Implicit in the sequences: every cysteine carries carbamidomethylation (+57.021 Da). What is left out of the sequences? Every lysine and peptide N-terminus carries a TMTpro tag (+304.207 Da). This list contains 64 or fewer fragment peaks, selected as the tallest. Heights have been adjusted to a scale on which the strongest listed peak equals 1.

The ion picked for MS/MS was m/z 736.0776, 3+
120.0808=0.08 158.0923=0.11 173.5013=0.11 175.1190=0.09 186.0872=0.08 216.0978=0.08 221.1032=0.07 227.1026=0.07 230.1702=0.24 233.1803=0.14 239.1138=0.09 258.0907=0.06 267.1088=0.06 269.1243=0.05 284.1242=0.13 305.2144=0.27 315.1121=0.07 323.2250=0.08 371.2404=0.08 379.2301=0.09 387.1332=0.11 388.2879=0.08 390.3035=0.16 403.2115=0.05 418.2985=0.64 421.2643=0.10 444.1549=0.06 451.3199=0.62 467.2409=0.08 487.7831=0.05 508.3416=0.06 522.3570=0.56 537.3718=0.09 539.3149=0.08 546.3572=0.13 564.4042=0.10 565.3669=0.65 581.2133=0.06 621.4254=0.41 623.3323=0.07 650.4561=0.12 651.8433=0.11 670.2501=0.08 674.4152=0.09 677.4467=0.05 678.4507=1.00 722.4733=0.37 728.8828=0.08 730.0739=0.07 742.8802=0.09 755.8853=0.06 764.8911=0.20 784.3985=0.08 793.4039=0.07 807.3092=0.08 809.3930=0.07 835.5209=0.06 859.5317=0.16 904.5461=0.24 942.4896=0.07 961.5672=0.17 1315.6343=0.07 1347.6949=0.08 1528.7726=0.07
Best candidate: LFLPEGPCEHTVAK - 0.99
PTMs: only the fixed ones | Theoretical neutral mass: 2205.2113 Da | Matched intensity: 75% | Cleavages seen: 10 of 13 | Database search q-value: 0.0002 | Precursor neutral mass: 2205.211 Da
Fragment ions: 120.0808 = imm(F), 221.1032 = HT-H2O internal, 227.1026 = PE internal, 239.1138 = HT internal, 258.0907 = PC internal, 267.1088 = EH internal, 284.1242 = PEG internal, 305.2144 = whole tag, 315.1121 = GPC internal, 387.1332 = PCE internal, 390.3035 = a1, 418.2985 = b1, 421.2643 = y5-H2O^2, 444.1549 = EGPC internal, 451.3199 = y1, 522.3570 = y2, 537.3718 = a2, 565.3669 = b2, 621.4254 = y3, 623.3323 = y8^2, 650.4561 = a3, 651.8433 = y9^2, 670.2501 = PEGPCE internal, 678.4507 = b3, 722.4733 = y4, 730.0739 = p-H2O^3, 742.8802 = b10^2, 755.8853 = y11-H2O^2, 764.8911 = y11^2, 784.3985 = b11-H2O^2, 793.4039 = b11^2, 859.5317 = y5, 904.5461 = b5, 961.5672 = b6, 1347.6949 = b9, 1528.7726 = y11

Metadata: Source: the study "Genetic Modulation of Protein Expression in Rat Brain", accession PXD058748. The sample under study is from Rattus norvegicus. Sample details: material: whole brain. Cleavage enzyme: trypsin. Fragmentation by HCD; spectra measured on Orbitrap Fusion.